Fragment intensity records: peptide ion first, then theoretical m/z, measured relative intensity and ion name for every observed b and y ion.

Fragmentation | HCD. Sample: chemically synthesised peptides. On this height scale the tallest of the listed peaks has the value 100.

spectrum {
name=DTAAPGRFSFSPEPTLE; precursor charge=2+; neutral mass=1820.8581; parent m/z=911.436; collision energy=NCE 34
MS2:
148.060 (13) [y1]
217.082 (10) [b2]
261.145 (46) [y2]
288.119 (35) [b3]
359.156 (16) [b4]
362.192 (8) [y3]
459.245 (100) [y4]
669.331 (7) [b7]
685.340 (12) [y6]
732.362 (3) [y13++]
772.372 (7) [y7]
816.400 (3) [b8]
903.432 (9) [b9]
1006.473 (8) [y9]
1050.500 (13) [b10]
1137.532 (37) [b11]
1363.628 (52) [b13]
1366.664 (2) [y12]
1463.717 (23) [y13]
1534.754 (3) [y14]
}

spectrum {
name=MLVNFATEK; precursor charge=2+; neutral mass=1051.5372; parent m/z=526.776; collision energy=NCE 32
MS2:
147.113 (4) [y1]
245.132 (49) [b2]
276.155 (4) [y2]
344.200 (3) [b3]
377.203 (13) [y3]
404.714 (1) [y7++]
448.240 (11) [y4]
458.243 (1) [b4]
461.256 (1) [y8++]
595.309 (15) [y5]
605.312 (1) [b5]
709.352 (49) [y6]
808.420 (100) [y7]
921.504 (26) [y8]
}

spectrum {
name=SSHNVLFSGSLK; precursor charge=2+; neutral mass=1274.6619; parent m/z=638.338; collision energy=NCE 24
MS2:
147.113 (1) [y1]
175.071 (1) [b2]
260.197 (1) [y2]
312.130 (1) [b3]
347.229 (1) [y3]
404.250 (1) [y4]
426.173 (2) [b4]
491.282 (1) [y5]
525.242 (3) [b5]
551.306 (10) [y10++]
594.822 (1) [y11++]
638.326 (100) [b6]
751.435 (3) [y7]
785.394 (1) [b7]
850.503 (2) [y8]
872.426 (1) [b8]
929.448 (1) [b9]
964.546 (3) [y9]
1016.480 (1) [b10]
1101.605 (1) [y10]
1129.564 (1) [b11]
}

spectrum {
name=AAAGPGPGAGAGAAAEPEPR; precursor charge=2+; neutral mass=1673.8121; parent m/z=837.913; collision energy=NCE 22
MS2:
143.081 (1) [b2]
175.119 (1) [y1]
214.119 (1) [b3]
271.140 (5) [b4]
272.172 (13) [y2]
368.193 (2) [b5]
401.214 (1) [y3]
425.214 (16) [b6]
498.267 (33) [y4]
522.267 (2) [b7]
579.289 (4) [b8]
625.810 (11) [y14++]
627.310 (10) [y5]
650.326 (18) [b9]
654.321 (1) [y15++]
698.347 (7) [y6]
702.847 (100) [y16++]
707.347 (3) [b10]
731.358 (79) [y17++]
766.876 (55) [y18++]
769.384 (7) [y7]
778.384 (9) [b11]
802.395 (4) [y19++]
835.406 (3) [b12]
840.421 (3) [y8]
897.442 (13) [y9]
906.443 (5) [b13]
968.480 (5) [y10]
977.480 (4) [b14]
1025.501 (23) [y11]
1048.517 (5) [b15]
1096.538 (5) [y12]
1153.560 (2) [y13]
1177.560 (15) [b16]
1250.612 (15) [y14]
1307.634 (4) [y15]
1403.655 (4) [b18]
1404.687 (6) [y16]
1461.708 (1) [y17]
}

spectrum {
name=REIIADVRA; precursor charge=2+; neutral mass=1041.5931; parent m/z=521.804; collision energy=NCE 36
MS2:
246.156 (2) [y2]
286.151 (3) [b2]
292.182 (1) [b5++]
345.224 (98) [y3]
399.229 (3) [b7++]
399.235 (3) [b3]
460.251 (1) [y4]
477.280 (3) [b8++]
512.319 (5) [b4]
531.289 (2) [y5]
583.356 (6) [b5]
644.373 (2) [y6]
698.383 (100) [b6]
757.457 (5) [y7]
797.452 (4) [b7]
886.499 (4) [y8]
}

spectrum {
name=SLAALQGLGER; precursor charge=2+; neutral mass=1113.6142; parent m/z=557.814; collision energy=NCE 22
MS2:
175.119 (5) [y1]
201.123 (86) [b2]
272.160 (57) [b3]
304.162 (4) [y2]
343.198 (55) [b4]
361.183 (29) [y3]
386.719 (8) [y7++]
422.238 (5) [y8++]
456.282 (31) [b5]
457.756 (58) [y9++]
474.267 (10) [y4]
531.289 (85) [y5]
584.340 (15) [b6]
641.362 (7) [b7]
659.347 (100) [y6]
772.431 (56) [y7]
843.468 (51) [y8]
914.505 (69) [y9]
}

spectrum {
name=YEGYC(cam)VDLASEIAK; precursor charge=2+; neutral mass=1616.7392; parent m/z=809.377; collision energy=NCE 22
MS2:
147.113 (6) [y1]
218.150 (16) [y2]
293.113 (81) [b2]
331.234 (4) [y3]
350.135 (42) [b3]
460.277 (4) [y4]
513.198 (30) [b4]
547.309 (28) [y5]
553.282 (12) [y10++]
618.346 (34) [y6]
634.813 (6) [y11++]
663.324 (17) [y12++]
673.229 (20) [b5]
727.845 (20) [y13++]
731.430 (16) [y7]
772.297 (24) [b6]
846.457 (87) [y8]
887.324 (6) [b7]
945.525 (54) [y9]
1000.408 (4) [b8]
1071.445 (6) [b9]
1105.556 (100) [y10]
1268.619 (15) [y11]
1325.641 (95) [y12]
1400.604 (4) [b12]
1471.641 (4) [b13]
}

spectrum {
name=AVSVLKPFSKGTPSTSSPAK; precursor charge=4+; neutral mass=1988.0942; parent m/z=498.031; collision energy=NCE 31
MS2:
147.113 (16) [y1]
171.113 (41) [b2]
218.150 (3) [y2]
258.145 (6) [b3]
295.661 (2) [y6++]
315.203 (18) [y3]
357.213 (1) [b4]
387.703 (23) [y8++]
402.235 (8) [y4]
438.227 (2) [y9++]
464.577 (5) [y14+++]
489.267 (19) [y5]
507.275 (6) [y15+++]
530.785 (3) [y11++]
544.970 (3) [y16+++]
574.301 (6) [y12++]
577.993 (6) [y17+++]
590.314 (12) [y6]
591.324 (5) [b18+++]
607.004 (100) [y18+++]
640.026 (6) [y19+++]
647.836 (3) [y13++]
677.346 (9) [y7]
696.362 (68) [y14++]
760.409 (13) [y15++]
774.399 (38) [y8]
816.951 (13) [y16++]
875.447 (2) [y9]
932.468 (11) [y10]
1147.595 (3) [y12]
}

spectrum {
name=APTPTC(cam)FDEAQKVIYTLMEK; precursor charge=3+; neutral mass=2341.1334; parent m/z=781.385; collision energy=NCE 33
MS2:
147.113 (44) [y1]
169.097 (70) [b2]
270.145 (41) [b3]
276.155 (28) [y2]
407.196 (31) [y3]
520.280 (22) [y4]
562.823 (7) [y9++]
621.328 (26) [y5]
723.340 (6) [b13++]
726.892 (5) [y12++]
784.391 (55) [y6]
857.940 (13) [y14++]
861.414 (5) [b15++]
890.371 (12) [b8]
897.475 (69) [y7]
937.955 (46) [y15++]
988.479 (28) [y16++]
996.543 (57) [y8]
1019.414 (6) [b9]
1037.005 (100) [y17++]
1087.529 (28) [y18++]
1124.638 (23) [y9]
1252.697 (14) [y10]
}

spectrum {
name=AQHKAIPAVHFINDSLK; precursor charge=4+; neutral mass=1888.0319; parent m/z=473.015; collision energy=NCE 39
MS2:
147.113 (75) [y1]
200.103 (27) [b2]
233.132 (4) [b4++]
260.197 (26) [y2]
268.651 (15) [b5++]
325.193 (10) [b6++]
337.162 (42) [b3]
347.229 (41) [y3]
409.238 (4) [b8++]
414.228 (7) [y11+++]
458.772 (3) [b9++]
462.256 (20) [y4]
465.257 (44) [b4]
487.259 (64) [y8++]
527.301 (12) [b10++]
536.294 (100) [b5]
536.793 (9) [y9++]
572.311 (10) [y10++]
576.299 (55) [y5]
600.835 (3) [b11++]
620.838 (28) [y11++]
649.378 (19) [b6]
689.383 (59) [y6]
817.468 (5) [b8]
836.451 (81) [y7]
916.536 (11) [b9]
973.510 (42) [y8]
1072.579 (8) [y9]
1143.616 (4) [y10]
1240.668 (2) [y11]
}

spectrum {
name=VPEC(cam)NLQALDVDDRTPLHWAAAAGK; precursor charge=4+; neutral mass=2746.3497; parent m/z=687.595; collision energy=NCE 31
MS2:
147.113 (56) [y1]
197.128 (64) [b2]
204.134 (40) [y2]
275.171 (20) [y3]
326.171 (13) [b3]
346.208 (15) [y4]
406.214 (56) [y8++]
417.246 (32) [y5]
426.907 (10) [y12+++]
465.249 (36) [y13+++]
488.283 (72) [y6]
511.283 (14) [y10++]
536.615 (40) [y15+++]
600.245 (18) [b5]
612.651 (30) [y17+++]
636.331 (34) [y18+++]
639.857 (12) [y12++]
674.362 (100) [y7]
692.006 (14) [b18+++]
697.370 (29) [y13++]
754.726 (15) [y21+++]
754.884 (40) [y14++]
804.418 (60) [y15++]
811.421 (30) [y8]
813.383 (18) [b14++]
841.387 (16) [b7]
861.932 (97) [y16++]
912.424 (32) [b8]
912.433 (32) [b16++]
918.474 (46) [y17++]
924.505 (18) [y9]
953.992 (53) [y18++]
968.975 (31) [b17++]
1018.021 (18) [y19++]
}

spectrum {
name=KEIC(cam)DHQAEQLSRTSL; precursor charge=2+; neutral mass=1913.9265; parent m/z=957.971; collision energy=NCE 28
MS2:
371.229 (14) [b3]
476.283 (12) [y4]
531.260 (11) [b4]
563.315 (29) [y5]
635.331 (4) [y11++]
646.286 (92) [b5]
676.399 (17) [y6]
772.860 (27) [y13++]
783.345 (34) [b6]
798.383 (28) [b13++]
804.457 (27) [y7]
829.402 (100) [y14++]
848.907 (28) [b14++]
892.423 (27) [b15++]
893.923 (64) [y15++]
911.404 (31) [b7]
933.500 (25) [y8]
982.441 (19) [b8]
1004.537 (47) [y9]
1111.484 (19) [b9]
1132.596 (28) [y10]
1239.542 (8) [b10]
1269.655 (66) [y11]
1384.682 (11) [y12]
1544.712 (8) [y13]
}

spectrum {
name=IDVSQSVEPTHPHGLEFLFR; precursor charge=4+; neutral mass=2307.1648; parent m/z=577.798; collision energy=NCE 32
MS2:
175.119 (9) [y1]
229.118 (51) [b2]
291.674 (1) [y4++]
322.187 (6) [y2]
328.187 (9) [b3]
356.195 (5) [y5++]
415.219 (8) [b4]
418.224 (1) [y10+++]
435.271 (6) [y3]
484.258 (14) [y12+++]
509.777 (7) [y8++]
527.272 (1) [y13+++]
543.277 (5) [b5]
558.303 (16) [y9++]
582.340 (12) [y4]
589.306 (1) [y15+++]
626.833 (14) [y10++]
630.309 (11) [b6]
661.002 (1) [y17+++]
677.357 (9) [y11++]
711.382 (13) [y5]
725.883 (100) [y12++]
729.378 (2) [b7]
732.367 (2) [y19+++]
790.404 (28) [y13++]
824.466 (4) [y6]
839.939 (18) [y14++]
881.488 (15) [y7]
883.455 (51) [y15++]
947.484 (4) [y16++]
991.000 (9) [y17++]
1018.547 (9) [y8]
1115.600 (55) [y9]
1252.659 (2) [y10]
1450.759 (2) [y12]
}

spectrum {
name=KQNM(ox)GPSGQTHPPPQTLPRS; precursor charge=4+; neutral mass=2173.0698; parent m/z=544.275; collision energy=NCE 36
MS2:
106.050 (10) [y1]
180.106 (4) [y3++]
236.648 (1) [y4++]
257.161 (2) [b2]
259.623 (18) [b4++]
262.151 (2) [y2]
288.134 (6) [b5++]
336.660 (1) [b6++]
359.204 (100) [y3]
371.204 (13) [b3]
380.176 (4) [b7++]
394.849 (4) [b11+++]
399.727 (4) [y7++]
408.687 (2) [b8++]
427.200 (5) [b12+++]
448.253 (10) [y8++]
459.551 (1) [b13+++]
472.288 (24) [y4]
472.716 (1) [b9++]
491.902 (1) [b14+++]
496.780 (21) [y9++]
518.239 (6) [b4]
533.946 (2) [y15+++]
565.309 (2) [y10++]
568.270 (2) [b16+++]
573.336 (71) [y5]
575.261 (22) [b5]
591.770 (22) [b11++]
615.833 (2) [y11++]
638.316 (2) [b18+++]
640.296 (21) [b12++]
690.350 (3) [b19+++]
701.394 (8) [y6]
708.373 (10) [y13++]
737.349 (5) [b14++]
751.889 (15) [y14++]
759.345 (2) [b7]
798.447 (5) [y7]
800.416 (5) [y15++]
801.378 (11) [b15++]
816.367 (2) [b8]
828.926 (2) [y16++]
851.902 (3) [b16++]
895.500 (5) [y8]
992.552 (16) [y9]
1045.473 (2) [b10]
1182.532 (6) [b11]
}